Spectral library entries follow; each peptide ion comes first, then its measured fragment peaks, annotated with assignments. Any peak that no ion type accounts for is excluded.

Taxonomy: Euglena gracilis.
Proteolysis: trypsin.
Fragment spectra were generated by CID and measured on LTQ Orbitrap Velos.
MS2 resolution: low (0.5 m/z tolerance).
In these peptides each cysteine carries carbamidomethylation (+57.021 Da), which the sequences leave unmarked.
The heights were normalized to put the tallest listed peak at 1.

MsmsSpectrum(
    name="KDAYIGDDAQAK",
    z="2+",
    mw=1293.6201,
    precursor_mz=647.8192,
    msms={218.23: (0.05, "y2"), 226.15: (0.07, "b2-H2O"), 244.10: (0.07, "b2"), 298.18: (0.05, "b3-NH3"), 315.17: (0.08, "b3"), 417.24: (0.30, "y4"), 418.36: (0.06, "y4 13C"), 460.30: (0.05, "b4-H2O"), 478.22: (0.09, "b4"), 532.32: (0.31, "y5"), 533.39: (0.07, "y5 13C"), 563.37: (0.06, "a5"), 573.36: (0.05, "b5-H2O"), 574.35: (0.07, "b5-NH3"), 591.36: (0.23, "b5"), 592.41: (0.08, "b5 13C"), 704.35: (1.00, "y7"), 705.35: (0.23, "y7 13C"), 763.39: (0.15, "b7"), 764.43: (0.05, "b7 13C"), 800.48: (0.04, "y8-NH3"), 817.43: (0.60, "y8"), 818.43: (0.19, "y8 13C"), 878.46: (0.29, "b8"), 879.49: (0.11, "b8 13C"), 949.50: (0.06, "b9"), 980.52: (0.24, "y9"), 981.45: (0.11, "y9 13C"), 1051.55: (0.23, "y10"), 1052.53: (0.14, "y10 13C"), 1077.55: (0.11, "b10"), 1148.60: (0.11, "b11"), 1149.65: (0.07, "b11 13C"), 1166.53: (0.45, "y11"), 1167.55: (0.29, "y11 13C")}
)
ID confidence: very strong, 99%

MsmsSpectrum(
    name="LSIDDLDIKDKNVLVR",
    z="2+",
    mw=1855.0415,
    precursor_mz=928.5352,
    msms={486.47: (0.12, "y4 or y8++"), 526.33: (0.16, "b5-H2O"), 543.11: (0.27, "y9++"), 600.50: (0.35, "y5"), 657.12: (0.46, "y11++"), 714.66: (0.64, "y12++"), 728.55: (0.95, "y6"), 729.51: (0.36, "y6 13C"), 754.36: (0.12, "b7-H2O"), 772.22: (0.55, "y13++"), 828.72: (0.30, "y14++"), 843.53: (0.95, "y7"), 844.52: (0.32, "y7 13C"), 872.27: (0.33, "y15++"), 971.65: (1.00, "y8"), 972.66: (0.50, "y8 13C"), 1084.73: (0.93, "y9"), 1085.75: (0.56, "y9 13C"), 1110.61: (0.11, "b10-H2O"), 1128.63: (0.31, "b10"), 1129.67: (0.23, "b10 13C"), 1199.76: (0.52, "y10"), 1200.79: (0.32, "y10 13C"), 1312.90: (0.17, "y11"), 1313.85: (0.12, "y11 13C"), 1682.11: (0.12, "b15")}
)
ID confidence: very strong, 99%

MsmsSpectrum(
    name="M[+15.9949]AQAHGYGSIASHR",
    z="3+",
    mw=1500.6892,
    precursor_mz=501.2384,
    msms={399.31: (0.33, "y3"), 470.39: (1.00, "y4"), 471.35: (0.26, "y4 13C"), 474.25: (0.78, "y9++"), 543.01: (0.24, "y10++"), 578.52: (0.28, "y11++"), 583.48: (0.16, "y5"), 642.57: (0.28, "y12++"), 677.99: (0.23, "y13++")}
)
ID confidence: very strong, 99%

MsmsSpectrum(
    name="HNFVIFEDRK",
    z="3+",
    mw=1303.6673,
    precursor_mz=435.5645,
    msms={303.22: (0.33, "y2"), 347.81: (0.55, "y5++"), 399.23: (0.41, "b3"), 404.39: (0.27, "y6++"), 498.27: (1.00, "b4"), 499.30: (0.33, "b4 13C"), 527.56: (0.35, "y8++"), 529.34: (0.14, "y4-H2O"), 547.35: (0.68, "y4"), 548.40: (0.26, "y4 13C"), 580.16: (0.14, "b9++"), 584.44: (0.44, "y9++"), 611.37: (0.70, "b5"), 612.36: (0.21, "b5 13C"), 694.39: (0.81, "y5"), 695.36: (0.40, "y5 13C"), 1002.45: (0.12, "b8")}
)
ID confidence: very strong, 99%

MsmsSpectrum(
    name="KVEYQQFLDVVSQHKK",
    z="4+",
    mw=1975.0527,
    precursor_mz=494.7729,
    msms={324.86: (0.13, "b5++"), 357.25: (0.11, "b3"), 470.94: (0.18, "y8++"), 520.40: (0.11, "b4"), 521.42: (0.04, "b4 13C"), 527.53: (0.60, "y9++"), 601.08: (1.00, "y10++"), 648.43: (0.13, "b5"), 649.47: (0.04, "b5 13C"), 665.10: (0.66, "y11++"), 776.41: (0.07, "b6")}
)
ID confidence: very strong, 99%